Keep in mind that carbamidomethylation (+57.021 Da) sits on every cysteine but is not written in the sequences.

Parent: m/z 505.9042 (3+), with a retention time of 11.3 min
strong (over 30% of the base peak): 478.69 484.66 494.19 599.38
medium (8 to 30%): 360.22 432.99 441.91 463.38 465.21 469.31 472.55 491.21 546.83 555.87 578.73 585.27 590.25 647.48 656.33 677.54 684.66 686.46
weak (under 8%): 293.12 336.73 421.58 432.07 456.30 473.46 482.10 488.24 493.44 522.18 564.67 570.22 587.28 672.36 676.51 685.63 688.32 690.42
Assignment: M[Oxidation]GNSEVGHTNIGAGR
Estimated probability: 99%
Formula: C59H98N22O23S; Calculated monoisotopic mass: 1514.6896 Da; Precursor error: +0.8 ppm; Explained intensity: 34%; Bond coverage: 9 of 14; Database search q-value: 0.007; Protein's organism: Trichococcus patagoniensis
Explained peaks: 599.38 [y12 2+], 491.21 [y10 2+], 441.91 [y9 2+], 656.33 [y13 2+], 465.21 [b9 2+], 360.22 [y4], 555.87 [y11 2+], 578.73 [b11 2+], 647.48 [y13-H2O 2+], 522.18 [b10 2+], 688.32 [y7], 587.28 [y6]

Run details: This one is from Trichococcus patagoniensis. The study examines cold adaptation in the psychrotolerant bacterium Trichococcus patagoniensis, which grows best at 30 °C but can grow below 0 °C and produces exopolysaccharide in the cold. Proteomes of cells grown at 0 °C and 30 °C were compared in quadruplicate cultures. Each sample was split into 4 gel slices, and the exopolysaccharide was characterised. Digestion protease: trypsin. Mass spectrometer: LTQ Orbitrap. Fragmentation method: CID. Fragments were measured at unit resolution, so match them within 0.5 m/z.